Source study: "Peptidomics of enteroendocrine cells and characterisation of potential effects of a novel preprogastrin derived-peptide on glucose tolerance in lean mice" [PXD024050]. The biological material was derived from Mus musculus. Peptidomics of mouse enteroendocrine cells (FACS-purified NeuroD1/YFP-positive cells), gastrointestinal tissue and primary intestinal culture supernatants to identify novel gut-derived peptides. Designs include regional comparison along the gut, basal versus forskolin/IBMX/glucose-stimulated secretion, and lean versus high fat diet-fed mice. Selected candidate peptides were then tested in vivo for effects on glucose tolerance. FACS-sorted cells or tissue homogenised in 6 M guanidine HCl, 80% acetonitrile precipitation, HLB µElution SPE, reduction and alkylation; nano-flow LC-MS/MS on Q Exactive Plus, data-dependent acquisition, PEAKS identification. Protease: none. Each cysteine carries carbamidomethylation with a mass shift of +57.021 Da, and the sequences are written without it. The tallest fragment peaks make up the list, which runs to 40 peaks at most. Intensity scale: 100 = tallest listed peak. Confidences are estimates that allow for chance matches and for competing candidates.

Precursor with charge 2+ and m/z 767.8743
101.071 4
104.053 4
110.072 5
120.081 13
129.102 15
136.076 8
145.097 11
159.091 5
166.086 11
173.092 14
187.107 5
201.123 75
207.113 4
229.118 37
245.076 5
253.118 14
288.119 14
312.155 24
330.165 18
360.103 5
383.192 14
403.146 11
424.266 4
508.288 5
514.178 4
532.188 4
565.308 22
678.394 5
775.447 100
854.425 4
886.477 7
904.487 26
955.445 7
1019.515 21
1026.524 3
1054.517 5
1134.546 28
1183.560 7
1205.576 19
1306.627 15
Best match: DITADDEPLGRVSF, almost certain, 99%
PTMs: none
Formula: C66H103N17O25
Theoretical neutral mass: 1533.7311 Da
Precursor error: +1.9 ppm
Share of listed intensity explained: 88%
Bond coverage: 12 of 13
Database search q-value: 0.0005
Protein: Peptidyl-prolyl cis-trans isomerase A (Ppia, P17742)
Location: 9-22
Neutral mass: 1533.734 Da
Residues the ladder does not order: D1-I2
What each peak is: F immonium at 120.081, int TA-28 at 145.097, y1 at 166.086, int TA at 173.092, int VS at 187.107, a2 at 201.123, b2 at 229.118, int DE at 245.076, y2 at 253.118, int TAD at 288.119, b3-18 at 312.155, b3 at 330.165, int DDE at 360.103, b4-18 at 383.192, int TADD at 403.146, int PLGR at 424.266, y4 at 508.288, y5 at 565.308, y6 at 678.394, y7 at 775.447, y8-18 at 886.477, y8 at 904.487, y9 at 1019.515, y10 at 1134.546, b11 at 1183.560, y11 at 1205.576, y12 at 1306.627